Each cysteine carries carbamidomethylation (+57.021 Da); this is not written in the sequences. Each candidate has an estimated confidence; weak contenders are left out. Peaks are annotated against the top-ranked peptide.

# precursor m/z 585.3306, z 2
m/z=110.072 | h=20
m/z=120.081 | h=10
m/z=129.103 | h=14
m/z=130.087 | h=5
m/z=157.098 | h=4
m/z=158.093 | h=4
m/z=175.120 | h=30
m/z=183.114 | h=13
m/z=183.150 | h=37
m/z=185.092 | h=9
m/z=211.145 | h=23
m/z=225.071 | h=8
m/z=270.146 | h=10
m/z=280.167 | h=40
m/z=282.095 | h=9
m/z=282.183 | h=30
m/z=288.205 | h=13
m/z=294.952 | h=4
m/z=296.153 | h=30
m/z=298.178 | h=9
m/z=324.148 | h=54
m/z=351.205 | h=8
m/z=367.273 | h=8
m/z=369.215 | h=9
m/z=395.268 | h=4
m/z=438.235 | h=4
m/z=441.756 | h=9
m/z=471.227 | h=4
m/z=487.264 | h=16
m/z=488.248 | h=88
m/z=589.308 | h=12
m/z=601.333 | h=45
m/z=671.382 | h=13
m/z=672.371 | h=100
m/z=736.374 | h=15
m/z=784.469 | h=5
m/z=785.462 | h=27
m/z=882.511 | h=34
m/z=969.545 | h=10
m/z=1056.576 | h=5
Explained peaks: 157.098 SP-CO internal, 158.093 y_1-NH3+, 175.120 y_1+, 183.114 b_2-H2O+, 183.150 PL-CO internal, 185.092 SP internal, 211.145 PL internal, 270.146 b_3-H2O+, 280.167 SPL-H2O internal, 282.183 PLA internal, 298.178 SPL internal, 369.215 SPLA internal, 395.268 PLAL internal, 441.756 y_8++, 471.227 y_4-NH3+, 488.248 y_4+, 601.333 y_5+, 672.371 y_6+, 785.462 y_7+, 882.511 y_8+, 969.545 y_9+, 1056.576 y_10+
Possible peptides:
1. LSSPLALPSQ(+0.98)R, very high, 99%
Mods: deamidation on Q10
Chemical formula: C51H88N14O17
Calculated mass: 1168.6452 Da
Precursor error: +1.2 ppm
Share of listed intensity explained: 69%
Backbone bonds with an ion: 8 of 10
Protein match: NF-kappa-B essential modulator (IKBKG, Q9Y6K9)
Position in protein: 375-385
Stretches of unproven order: P8-Q10

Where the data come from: Sample organism: Homo sapiens. Fragmentation = HCD.